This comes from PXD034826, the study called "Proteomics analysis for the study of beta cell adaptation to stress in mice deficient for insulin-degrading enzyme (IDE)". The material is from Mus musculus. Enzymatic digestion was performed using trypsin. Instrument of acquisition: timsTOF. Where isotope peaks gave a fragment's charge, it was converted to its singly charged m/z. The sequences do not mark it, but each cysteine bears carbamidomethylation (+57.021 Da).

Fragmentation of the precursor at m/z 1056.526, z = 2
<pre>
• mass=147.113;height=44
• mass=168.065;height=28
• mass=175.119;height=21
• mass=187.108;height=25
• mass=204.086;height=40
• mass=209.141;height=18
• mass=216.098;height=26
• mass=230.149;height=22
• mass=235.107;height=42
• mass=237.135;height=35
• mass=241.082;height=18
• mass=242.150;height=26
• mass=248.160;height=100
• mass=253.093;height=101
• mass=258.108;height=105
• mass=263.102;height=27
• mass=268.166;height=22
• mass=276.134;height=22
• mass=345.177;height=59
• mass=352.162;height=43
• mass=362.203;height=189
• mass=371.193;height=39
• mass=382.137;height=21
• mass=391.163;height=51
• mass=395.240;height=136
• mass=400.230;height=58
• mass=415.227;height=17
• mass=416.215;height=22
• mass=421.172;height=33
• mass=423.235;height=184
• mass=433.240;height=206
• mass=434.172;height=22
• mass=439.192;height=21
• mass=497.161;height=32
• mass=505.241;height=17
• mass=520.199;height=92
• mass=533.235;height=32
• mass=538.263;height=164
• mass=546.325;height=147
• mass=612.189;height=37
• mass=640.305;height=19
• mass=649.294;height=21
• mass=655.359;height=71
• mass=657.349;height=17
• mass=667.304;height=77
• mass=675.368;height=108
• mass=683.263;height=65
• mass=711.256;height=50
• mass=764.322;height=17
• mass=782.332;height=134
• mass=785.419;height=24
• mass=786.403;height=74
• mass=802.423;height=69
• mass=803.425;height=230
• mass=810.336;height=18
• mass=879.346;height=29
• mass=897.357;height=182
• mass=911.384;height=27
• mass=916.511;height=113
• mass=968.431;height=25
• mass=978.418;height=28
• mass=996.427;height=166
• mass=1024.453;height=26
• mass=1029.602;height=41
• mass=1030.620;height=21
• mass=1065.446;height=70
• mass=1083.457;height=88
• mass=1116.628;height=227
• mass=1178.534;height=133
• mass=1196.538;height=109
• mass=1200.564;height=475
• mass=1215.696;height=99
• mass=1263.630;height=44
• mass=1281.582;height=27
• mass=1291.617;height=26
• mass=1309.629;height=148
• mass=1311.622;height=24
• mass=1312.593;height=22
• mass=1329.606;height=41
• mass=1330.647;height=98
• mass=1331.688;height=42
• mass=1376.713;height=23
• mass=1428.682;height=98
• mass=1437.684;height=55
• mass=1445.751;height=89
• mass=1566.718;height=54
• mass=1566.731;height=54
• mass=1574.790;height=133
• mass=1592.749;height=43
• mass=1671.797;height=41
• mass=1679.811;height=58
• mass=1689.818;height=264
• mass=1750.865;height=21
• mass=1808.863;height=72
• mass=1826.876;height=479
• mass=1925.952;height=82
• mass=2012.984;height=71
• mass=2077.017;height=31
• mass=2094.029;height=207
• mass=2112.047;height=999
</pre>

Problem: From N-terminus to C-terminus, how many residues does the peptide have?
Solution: 19 amino acid residues.

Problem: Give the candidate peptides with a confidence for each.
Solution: VSVHDEDDVSLIQELANTK (99%)

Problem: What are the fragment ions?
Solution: 147.11 is y1, 187.11 is b2, 209.14 is internal-VH-CO, 216.10 is internal-NT, 230.15 is y2-H2O, 237.14 is internal-VH, 242.15 is internal-IQ, 248.16 is y2, 253.09 is internal-HD, 258.11 is internal-QE, 268.17 is b3-H2O, 345.18 is y3-NH3, 352.16 is internal-VHD, 362.20 is y3, 371.19 is internal-IQE, 382.14 is internal-HDE, 395.24 is a4, 415.23 is y4-H2O, 416.22 is y4-NH3, 423.24 is b4, 433.24 is y4, 439.19 is internal-SVHD, 497.16 is internal-HDED, 538.26 is b5, 546.33 is y5, 649.29 is b6-H2O, 667.30 is b6, 675.37 is y6, 764.32 is b7-H2O, 782.33 is b7, 785.42 is y7-H2O, 786.40 is y7-NH3, 803.43 is y7, 879.35 is b8-H2O, 897.36 is b8, 916.51 is y8, 968.43 is a9, 978.42 is b9-H2O, 996.43 is b9, 1029.60 is y9, 1065.45 is b10-H2O, 1083.46 is b10, 1116.63 is y10, 1178.53 is b11-H2O, 1196.54 is b11, 1215.70 is y11, 1291.62 is b12-H2O, 1309.63 is b12, 1437.68 is b13, 1445.75 is y13, 1566.73 is b14, 1574.79 is y14, 1671.80 is y15-H2O, 1679.81 is b15, 1689.82 is y15, 1750.87 is b16, 1808.86 is y16-H2O, 1826.88 is y16, 1925.95 is y17, 2012.98 is y18, 2112.05 is precursor